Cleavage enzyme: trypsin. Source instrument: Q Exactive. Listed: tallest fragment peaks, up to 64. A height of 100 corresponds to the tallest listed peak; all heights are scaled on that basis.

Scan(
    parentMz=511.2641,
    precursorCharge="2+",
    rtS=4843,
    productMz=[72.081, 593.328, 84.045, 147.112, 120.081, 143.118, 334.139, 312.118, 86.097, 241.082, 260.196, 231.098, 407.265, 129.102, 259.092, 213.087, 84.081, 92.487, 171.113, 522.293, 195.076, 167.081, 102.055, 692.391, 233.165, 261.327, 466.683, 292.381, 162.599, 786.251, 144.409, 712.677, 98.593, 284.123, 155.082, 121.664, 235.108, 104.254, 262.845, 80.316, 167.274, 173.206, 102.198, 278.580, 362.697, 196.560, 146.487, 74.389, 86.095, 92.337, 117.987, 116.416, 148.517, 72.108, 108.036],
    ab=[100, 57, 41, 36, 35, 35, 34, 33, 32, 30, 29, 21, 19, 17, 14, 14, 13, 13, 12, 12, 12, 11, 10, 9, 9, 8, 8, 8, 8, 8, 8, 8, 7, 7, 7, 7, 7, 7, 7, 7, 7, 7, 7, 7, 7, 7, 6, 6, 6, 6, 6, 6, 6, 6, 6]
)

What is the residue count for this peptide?
9 residues.

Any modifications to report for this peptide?
No modification to report.

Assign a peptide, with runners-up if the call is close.
EEAVADFLK (99%)

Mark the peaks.
72.081 Imm-V
84.045 Imm-E-H2O
84.081 Imm-K-NH3
86.097 Imm-L/I
102.055 a_1
120.081 Imm-F
129.102 y_1-H2O
143.118 int. AV-CO
147.112 y_1
171.113 int. AV
231.098 a_2
241.082 b_2-H2O
259.092 b_2
260.196 y_2
312.118 b_3-H2O
334.139 int. ADF
407.265 y_3
522.293 y_4
593.328 y_5
692.391 y_6

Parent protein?
6-phosphofructo-2-kinase/fructose-2,6-bisphosphatase-like (LOC115584966, A0A671YZI7), residues 189 to 197 (shared; other genes: 1).

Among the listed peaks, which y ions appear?
y1, y2, y3, y4, y5 and y6.

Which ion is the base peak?
m/z 72.081 is assigned as Imm-V, that is, the immonium ion of valine.